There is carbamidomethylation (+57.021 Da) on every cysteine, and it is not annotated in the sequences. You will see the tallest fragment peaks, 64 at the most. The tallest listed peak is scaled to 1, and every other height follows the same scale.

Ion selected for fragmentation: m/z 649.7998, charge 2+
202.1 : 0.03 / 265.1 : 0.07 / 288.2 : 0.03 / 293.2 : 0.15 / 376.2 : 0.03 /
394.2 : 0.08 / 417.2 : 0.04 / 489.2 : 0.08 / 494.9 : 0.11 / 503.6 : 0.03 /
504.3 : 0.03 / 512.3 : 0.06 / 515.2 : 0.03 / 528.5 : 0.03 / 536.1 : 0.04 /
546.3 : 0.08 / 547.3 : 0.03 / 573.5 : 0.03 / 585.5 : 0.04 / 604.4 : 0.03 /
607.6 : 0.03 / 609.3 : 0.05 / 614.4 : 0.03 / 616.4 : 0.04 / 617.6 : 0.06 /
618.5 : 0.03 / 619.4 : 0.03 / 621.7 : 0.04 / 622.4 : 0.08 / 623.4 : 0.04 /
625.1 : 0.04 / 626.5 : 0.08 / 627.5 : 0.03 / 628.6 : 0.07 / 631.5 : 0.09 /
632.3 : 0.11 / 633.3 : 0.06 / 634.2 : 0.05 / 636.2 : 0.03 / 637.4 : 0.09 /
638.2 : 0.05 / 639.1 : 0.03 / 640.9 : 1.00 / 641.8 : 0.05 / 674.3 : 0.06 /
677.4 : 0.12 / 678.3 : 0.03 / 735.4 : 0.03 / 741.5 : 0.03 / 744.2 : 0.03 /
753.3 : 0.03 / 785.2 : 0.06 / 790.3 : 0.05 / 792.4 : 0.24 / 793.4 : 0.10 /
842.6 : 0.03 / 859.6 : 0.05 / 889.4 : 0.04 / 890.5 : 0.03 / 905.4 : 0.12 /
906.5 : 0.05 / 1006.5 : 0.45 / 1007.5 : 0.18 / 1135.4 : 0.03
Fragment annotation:
288.2: y2
417.2: y3
546.3: y4
677.4: y5
792.4: y6
905.4: y7
1006.5: y8
293.2: b2
394.2: b3
622.4: b5
753.3: b6
494.9: y8-H2O^2
376.2: b3-H2O
489.2: b4-H2O
265.1: a2
640.9: parent-H2O^2
547.3: y4+i
623.4: b5+i
678.3: y5+i
793.4: y6+i
906.5: y7+i
1007.5: y8+i
Putative peptide: YETLDMEEIR, firm
PTMs: none
Elemental formula: C55H87N13O21S
Precursor error: -0.7 ppm
Intensity explained: 63%
Measured neutral mass: 1297.585 Da
Residues whose order the peaks leave open: Y1-E2, I9-R10

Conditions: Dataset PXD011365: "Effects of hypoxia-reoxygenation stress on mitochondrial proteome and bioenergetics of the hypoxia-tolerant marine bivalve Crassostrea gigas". Sample from Magallana gigas. Conditions of this sample: material: gill mitochondria; extract: phosphoprotein-enriched mitochondrial proteins. The digest was prepared with trypsin. Expect fragment mass errors of up to 0.5 m/z.